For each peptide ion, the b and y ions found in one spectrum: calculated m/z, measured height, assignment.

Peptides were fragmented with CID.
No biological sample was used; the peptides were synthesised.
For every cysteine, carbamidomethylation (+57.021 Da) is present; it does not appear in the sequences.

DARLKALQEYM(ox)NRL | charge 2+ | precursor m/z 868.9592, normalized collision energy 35
712.345 = 3 y5
803.412 = 13 b13^2
811.446 = 100 y13^2
841.387 = 3 y6
1025.574 = 10 b9

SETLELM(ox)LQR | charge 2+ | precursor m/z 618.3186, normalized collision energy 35
175.119 = 5 y1
217.082 = 21 b2
303.178 = 36 y2
318.130 = 29 b3
403.215 = 8 y6^2
416.262 = 50 y3
431.214 = 12 b4
459.758 = 9 y7^2
510.281 = 92 y8^2
560.256 = 40 b5
563.297 = 75 y4
574.803 = 9 y9^2
673.340 = 21 b6
676.381 = 100 y5
805.424 = 98 y6
820.376 = 21 b7
918.508 = 34 y7
933.460 = 22 b8
1019.555 = 36 y8
1061.518 = 34 b9

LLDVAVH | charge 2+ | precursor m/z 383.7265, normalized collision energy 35
156.077 = 2 y1
227.175 = 39 b2
255.145 = 2 y2
326.182 = 6 y3
327.184 = 1 y6^2
342.202 = 7 b3
425.251 = 6 y4
441.271 = 3 b4
512.308 = 1 b5
540.278 = 100 y5
653.362 = 6 y6

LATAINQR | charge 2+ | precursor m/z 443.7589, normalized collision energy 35
175.119 = 14 y1
185.128 = 31 b2
265.656 = 1 y4^2
286.176 = 21 b3
303.178 = 8 y2
351.698 = 100 y6^2
357.213 = 24 b4
387.217 = 5 y7^2
417.220 = 50 y3
470.297 = 22 b5
530.305 = 57 y4
584.340 = 4 b6
601.342 = 30 y5
702.389 = 86 y6
712.399 = 4 b7
773.426 = 6 y7